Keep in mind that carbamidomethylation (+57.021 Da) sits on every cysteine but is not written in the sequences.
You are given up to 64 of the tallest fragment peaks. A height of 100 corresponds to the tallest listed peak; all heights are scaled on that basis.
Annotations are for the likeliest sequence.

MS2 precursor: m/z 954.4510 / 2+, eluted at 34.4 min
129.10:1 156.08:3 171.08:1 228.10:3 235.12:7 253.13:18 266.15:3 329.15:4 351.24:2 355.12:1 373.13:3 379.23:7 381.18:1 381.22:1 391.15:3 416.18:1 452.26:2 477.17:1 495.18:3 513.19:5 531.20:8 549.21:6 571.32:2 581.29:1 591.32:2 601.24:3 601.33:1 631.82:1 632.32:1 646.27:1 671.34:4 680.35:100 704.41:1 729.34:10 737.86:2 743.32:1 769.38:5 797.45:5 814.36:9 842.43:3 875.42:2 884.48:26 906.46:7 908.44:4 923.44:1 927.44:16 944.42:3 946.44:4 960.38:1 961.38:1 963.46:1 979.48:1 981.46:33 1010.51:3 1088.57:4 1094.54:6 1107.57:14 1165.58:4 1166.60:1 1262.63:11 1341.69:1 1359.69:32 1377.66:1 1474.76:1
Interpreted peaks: y1 (156.08), y2 (253.13), y3 (381.22), y4 (452.26), y7 (769.38), y9 (981.46), y10 (1094.54), y11 (1165.58), y12 (1262.63), y12(2+) (631.82), y13 (1359.69), y13(2+) (680.35), y14(2+) (737.86), y17(2+) (875.42), b6 (549.21), b7 (646.27), b8 (743.32), b9 (814.36), b10 (927.44), y2-18 (235.12), y9-18 (963.46), y13-18 (1341.69), y13-18(2+) (671.34), y14-17(2+) (729.34), b3-18 (228.10), b4-18 (329.15), b5-18 (416.18), b6-18 (531.20), int. PPA (266.15), int. PPAL (379.23), int. DPPA (381.18), int. STSD (391.15), int. PALPDS (581.29), int. PDSTEA (601.24), y12(2+) iso1 (632.32)
Top candidate: ASSTSDPPALPDSTEAKPH
Confidence: secure, 99%
Modified residues: none | Formula: C80H126N22O32 | Calculated monoisotopic mass: 1906.8908 Da | From protein: Mucin-20 (MUC20, Q8N307) | Location: 452-470 | Organism: Homo sapiens

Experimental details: Organism(s): Homo sapiens. Peptides were fragmented with HCD.